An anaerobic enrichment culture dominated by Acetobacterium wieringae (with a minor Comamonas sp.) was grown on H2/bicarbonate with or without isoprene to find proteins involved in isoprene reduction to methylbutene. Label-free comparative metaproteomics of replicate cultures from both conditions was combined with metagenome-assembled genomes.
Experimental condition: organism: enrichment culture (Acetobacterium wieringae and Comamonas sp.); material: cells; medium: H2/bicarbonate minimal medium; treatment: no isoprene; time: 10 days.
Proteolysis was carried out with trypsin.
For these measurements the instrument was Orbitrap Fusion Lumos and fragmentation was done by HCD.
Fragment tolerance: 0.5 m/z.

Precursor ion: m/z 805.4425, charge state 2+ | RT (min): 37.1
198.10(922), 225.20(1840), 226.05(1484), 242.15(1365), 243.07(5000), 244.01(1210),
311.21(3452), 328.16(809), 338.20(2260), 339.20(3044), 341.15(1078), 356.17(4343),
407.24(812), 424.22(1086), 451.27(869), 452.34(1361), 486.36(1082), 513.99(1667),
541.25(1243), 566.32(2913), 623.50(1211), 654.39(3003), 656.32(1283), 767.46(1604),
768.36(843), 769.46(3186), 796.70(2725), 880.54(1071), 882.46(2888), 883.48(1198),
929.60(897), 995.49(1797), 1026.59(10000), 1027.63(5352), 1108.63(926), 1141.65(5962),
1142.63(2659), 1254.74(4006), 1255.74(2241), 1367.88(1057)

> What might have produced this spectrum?
1) QNIIDPNEAELIIK | confident, 99%

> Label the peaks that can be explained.
y(9)+ = 1026.59, y(10)+ = 1141.65, y(9)+ M+1 = 1027.63, b(2)+ = 243.07, b(3)+ = 356.17, y(11)+ = 1254.74, b(3)-NH3+ = 339.20, b(5)-H2O+ = 566.32, parent-H2O++ = 796.70, y(10)+ M+1 = 1142.63, b(3)-H2O+ = 338.20, y(11)+ M+1 = 1255.74, b(2)-H2O+ = 225.20, b(9)+ = 995.49, y(9)++ = 513.99, a(7)+ = 767.46, y(2)-H2O+ = 242.15, b(4)-NH3+ = 452.34, y(4)+ = 486.36, y(12)+ = 1367.88, y(8)+ = 929.60, b(4)-H2O+ = 451.27, a(3)+ = 328.16

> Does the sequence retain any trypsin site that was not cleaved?
There are none.

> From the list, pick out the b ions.
b2, b3 and b9.